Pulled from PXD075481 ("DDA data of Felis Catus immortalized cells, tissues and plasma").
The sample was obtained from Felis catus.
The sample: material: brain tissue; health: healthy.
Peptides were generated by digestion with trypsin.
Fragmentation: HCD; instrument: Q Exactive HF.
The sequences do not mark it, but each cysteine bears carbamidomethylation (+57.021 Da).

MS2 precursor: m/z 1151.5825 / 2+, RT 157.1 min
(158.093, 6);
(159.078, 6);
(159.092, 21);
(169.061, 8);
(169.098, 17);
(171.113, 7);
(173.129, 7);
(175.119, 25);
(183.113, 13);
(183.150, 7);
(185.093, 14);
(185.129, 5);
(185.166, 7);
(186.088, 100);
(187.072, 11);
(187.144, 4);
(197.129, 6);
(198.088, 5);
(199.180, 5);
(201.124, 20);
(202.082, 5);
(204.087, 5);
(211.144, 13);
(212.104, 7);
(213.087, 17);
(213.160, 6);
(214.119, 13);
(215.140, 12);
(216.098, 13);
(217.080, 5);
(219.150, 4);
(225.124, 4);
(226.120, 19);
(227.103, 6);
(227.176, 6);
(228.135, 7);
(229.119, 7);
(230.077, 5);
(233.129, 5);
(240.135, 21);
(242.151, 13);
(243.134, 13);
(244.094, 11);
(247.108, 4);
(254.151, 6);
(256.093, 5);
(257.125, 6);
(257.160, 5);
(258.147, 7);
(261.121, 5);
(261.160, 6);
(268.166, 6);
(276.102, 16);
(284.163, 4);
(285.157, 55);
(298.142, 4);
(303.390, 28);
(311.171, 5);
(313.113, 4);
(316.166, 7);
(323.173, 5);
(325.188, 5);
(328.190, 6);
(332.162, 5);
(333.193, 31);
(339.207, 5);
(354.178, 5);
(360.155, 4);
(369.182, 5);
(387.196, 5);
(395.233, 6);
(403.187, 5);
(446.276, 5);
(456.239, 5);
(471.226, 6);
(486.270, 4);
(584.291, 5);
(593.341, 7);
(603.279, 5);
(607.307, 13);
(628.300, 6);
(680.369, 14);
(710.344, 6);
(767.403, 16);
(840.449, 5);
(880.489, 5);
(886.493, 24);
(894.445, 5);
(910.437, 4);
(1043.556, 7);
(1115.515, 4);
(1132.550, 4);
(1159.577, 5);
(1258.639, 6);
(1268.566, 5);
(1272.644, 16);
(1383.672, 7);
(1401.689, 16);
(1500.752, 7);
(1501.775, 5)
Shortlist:
#1 GQVIDASMVEGTAYLSSFLWK 99%
Modifications: none
Molecular formula: C105H160N24O32S
Matched intensity: 34%
Bonds covered: 12 of 20
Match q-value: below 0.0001
From protein: Alpha-methylacyl-CoA racemase (SLC45A2, A0ABI7Y157)
Protein positions: 177-197
Organism: Felis catus
Order not fixed by the main ion series: G1-Q2, I4-M8, G11-A13, W20-K21
Peak assignments: y2 333.193; y3 446.276; y4 593.341; y5 680.369; y6 767.403; y7 880.489; y8 1043.556; y11 1272.644; y12 1401.689; y13 1500.752; b2 186.088; b3 285.157; y2-NH3 316.166; y12-H2O 1383.672; b2-NH3 169.061; a2 158.093; a3 257.160; int MVE 360.155; int QVID 456.239; imm. W 159.092